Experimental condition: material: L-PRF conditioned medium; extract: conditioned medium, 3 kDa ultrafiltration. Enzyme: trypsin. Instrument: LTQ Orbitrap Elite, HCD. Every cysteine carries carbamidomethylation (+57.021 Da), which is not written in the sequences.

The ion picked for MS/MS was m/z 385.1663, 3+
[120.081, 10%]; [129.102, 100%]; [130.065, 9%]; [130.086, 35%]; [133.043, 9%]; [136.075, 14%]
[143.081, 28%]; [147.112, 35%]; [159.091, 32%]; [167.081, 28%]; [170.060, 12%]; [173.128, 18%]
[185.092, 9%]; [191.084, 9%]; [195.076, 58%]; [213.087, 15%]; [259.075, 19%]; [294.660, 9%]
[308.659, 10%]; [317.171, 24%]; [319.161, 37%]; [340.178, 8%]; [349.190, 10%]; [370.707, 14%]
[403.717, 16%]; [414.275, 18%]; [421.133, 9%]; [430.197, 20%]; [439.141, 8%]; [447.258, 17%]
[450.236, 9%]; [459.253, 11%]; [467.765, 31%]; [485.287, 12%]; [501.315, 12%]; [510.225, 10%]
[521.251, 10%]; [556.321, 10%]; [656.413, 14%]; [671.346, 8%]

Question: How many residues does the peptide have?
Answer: 9 amino acid residues.

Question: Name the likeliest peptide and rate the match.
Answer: EM[Oxidation]EDWKGDK (high, 99%)

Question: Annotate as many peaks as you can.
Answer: 129.102 y1-H2O, 130.086 y1-NH3, 147.112 y1, 159.091 imm W, 213.087 b2-CH4SO, 259.075 b2-H2O, 308.659 y5-NH3^2+, 317.171 y5^2+, 319.161 y3, 430.197 y7-H2O^2+, 447.258 y4